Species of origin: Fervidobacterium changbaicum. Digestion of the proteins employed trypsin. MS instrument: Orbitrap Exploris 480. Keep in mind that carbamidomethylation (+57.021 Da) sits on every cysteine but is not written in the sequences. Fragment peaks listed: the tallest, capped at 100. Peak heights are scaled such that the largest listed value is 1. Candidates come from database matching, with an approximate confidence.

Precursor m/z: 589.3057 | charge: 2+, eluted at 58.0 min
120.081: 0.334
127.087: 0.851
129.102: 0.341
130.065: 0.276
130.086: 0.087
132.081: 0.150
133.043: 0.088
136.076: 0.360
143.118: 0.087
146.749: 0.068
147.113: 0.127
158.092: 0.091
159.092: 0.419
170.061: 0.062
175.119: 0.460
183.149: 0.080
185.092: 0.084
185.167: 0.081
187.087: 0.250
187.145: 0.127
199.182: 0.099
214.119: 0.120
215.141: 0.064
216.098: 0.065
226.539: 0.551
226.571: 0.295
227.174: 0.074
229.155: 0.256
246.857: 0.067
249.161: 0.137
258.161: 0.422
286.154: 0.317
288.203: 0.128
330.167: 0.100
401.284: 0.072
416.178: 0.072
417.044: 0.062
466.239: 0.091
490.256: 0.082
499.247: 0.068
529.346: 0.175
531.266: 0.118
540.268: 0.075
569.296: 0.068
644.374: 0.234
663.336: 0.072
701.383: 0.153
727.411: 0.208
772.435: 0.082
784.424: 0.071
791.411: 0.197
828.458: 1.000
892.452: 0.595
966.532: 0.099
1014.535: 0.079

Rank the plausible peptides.
1. VWTM(+15.99)DQILR (confident)

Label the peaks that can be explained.
175.119 = y1 +R, 288.203 = y2 +L, 401.284 = y3 +I, 529.346 = y4 +Q, 644.374 = y5 +D, 791.411 = y6 +M(+15.99), 892.452 = y7 +T, 286.154 = b2 +VW, 158.092 = y1-17, 727.411 = y6-64, 828.458 = y7-64, 1014.535 = y8-64, 531.266 = y8-17^2, 258.161 = a2, 159.092 = imm W